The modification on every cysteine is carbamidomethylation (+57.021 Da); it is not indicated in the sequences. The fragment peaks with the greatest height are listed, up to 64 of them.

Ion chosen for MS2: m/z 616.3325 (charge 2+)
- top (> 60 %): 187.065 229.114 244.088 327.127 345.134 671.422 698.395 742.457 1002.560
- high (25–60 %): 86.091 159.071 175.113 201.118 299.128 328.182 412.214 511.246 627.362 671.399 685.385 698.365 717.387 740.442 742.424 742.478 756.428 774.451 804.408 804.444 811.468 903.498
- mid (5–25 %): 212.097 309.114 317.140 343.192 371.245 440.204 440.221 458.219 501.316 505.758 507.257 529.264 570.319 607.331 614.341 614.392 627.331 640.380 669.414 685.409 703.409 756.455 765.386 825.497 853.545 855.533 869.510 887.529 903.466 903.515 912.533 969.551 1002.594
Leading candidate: TQDLEGALRTK
Probability correct: 55%
Runners-up: VEVVSPLSSWK with an M+1 precursor - 10%
The evidence is split between these peptides.
Matched peaks (first sequence):
- y7, 774.451
- y8, 887.529
- y9, 1002.560
- b3, 345.134
- b4, 458.219
- y7-H2O, 756.428
- y8-H2O, 869.510
- b3-H2O, 327.127
- b4-H2O, 440.221
- a3, 317.140
- precursor-H2O++, 607.331

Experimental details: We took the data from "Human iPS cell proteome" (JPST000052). The sample is from Homo sapiens. Proteome profiling of a human induced pluripotent stem cell line by one-shot nano LC-MS/MS using meter-scale monolithic silica capillary columns. The study assesses the depth and speed of single-run proteome analysis rather than comparing biological conditions. Sample details: strain: 201B7 (induced pluripotent stem cell line); material: cells. Enzyme used for proteolysis: trypsin. Instrument | TripleTOF 5600.